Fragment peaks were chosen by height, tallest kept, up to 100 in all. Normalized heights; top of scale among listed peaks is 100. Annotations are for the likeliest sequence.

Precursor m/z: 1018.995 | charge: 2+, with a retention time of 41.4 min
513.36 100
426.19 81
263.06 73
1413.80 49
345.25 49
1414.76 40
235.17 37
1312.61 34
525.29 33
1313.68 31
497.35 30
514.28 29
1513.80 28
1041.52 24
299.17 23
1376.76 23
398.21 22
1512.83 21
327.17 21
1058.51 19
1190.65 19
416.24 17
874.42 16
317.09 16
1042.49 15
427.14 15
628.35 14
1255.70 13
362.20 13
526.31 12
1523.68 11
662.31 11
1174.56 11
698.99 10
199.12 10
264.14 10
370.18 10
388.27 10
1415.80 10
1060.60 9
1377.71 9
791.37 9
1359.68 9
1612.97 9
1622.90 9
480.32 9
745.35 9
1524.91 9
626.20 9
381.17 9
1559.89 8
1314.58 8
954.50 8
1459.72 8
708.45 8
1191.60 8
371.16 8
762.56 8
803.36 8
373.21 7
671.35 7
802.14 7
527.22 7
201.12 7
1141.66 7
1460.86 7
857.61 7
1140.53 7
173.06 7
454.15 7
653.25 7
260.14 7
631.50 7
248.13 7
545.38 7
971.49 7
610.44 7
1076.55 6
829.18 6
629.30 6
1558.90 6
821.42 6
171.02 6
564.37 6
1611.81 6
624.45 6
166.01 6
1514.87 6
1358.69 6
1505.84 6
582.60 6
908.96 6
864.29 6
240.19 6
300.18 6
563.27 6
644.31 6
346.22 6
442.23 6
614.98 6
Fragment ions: 248.13 [y2 +TK] | 345.25 [y3 +P] | 416.24 [y4 +A] | 513.36 [y5 +P] | 628.35 [y6 +D] | 791.37 [y7 +Y] | 954.50 [y8 +Y] | 1041.52 [y9 +S] | 1140.53 [y10 +V] | 1255.70 [y11 +D] | 1312.61 [y12 +G] | 1413.80 [y13 +T] | 1512.83 [y14 +V] | 1611.81 [y15 +V] | 263.06 [b2 +VY] | 426.19 [b3 +Y] | 525.29 [b4 +V] | 624.45 [b5 +V] | 327.17 [y3-H2O] | 610.44 [y6-H2O] | 235.17 [a2] | 497.35 [a4] | 398.21 [a3 or y4-H2O] | 427.14 [b3 iso1] | 514.28 [y5 iso1] | 526.31 [b4 iso1] | 629.30 [y6 iso1] | 1042.49 [y9 iso1] | 1313.68 [y12 iso1] | 1414.76 [y13 iso1]
Top hit: VYYVVTGDVSYYDPAPTK [99%]
Modifications: none
Molecular formula: C96H137N19O30
Matched intensity: 57%
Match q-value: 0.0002
From protein: Uncharacterized protein (Ccel_2529, B8I692)
Protein's organism: Ruminiclostridium cellulolyticum
Precursor neutral mass: 2035.975 Da
Residues whose order the peaks leave open: V1-Y2, T17-K18

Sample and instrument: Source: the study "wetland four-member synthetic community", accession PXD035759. Sample details: organism: Ruminiclostridium cellulolyticum + Desulfovibrio vulgaris + Methanospirillum hungatei + Methanosaeta concilii; strain: H10 + Hildenborough + JF-1 + GP6; material: cells (quad-culture cell pellet); medium: modified VM medium with 10 g/L cellulose. Digestion: trypsin. Peptides were fragmented with HCD and the spectra were recorded on LTQ Orbitrap Elite. Low-resolution MS/MS; allow 0.5 m/z on fragment masses.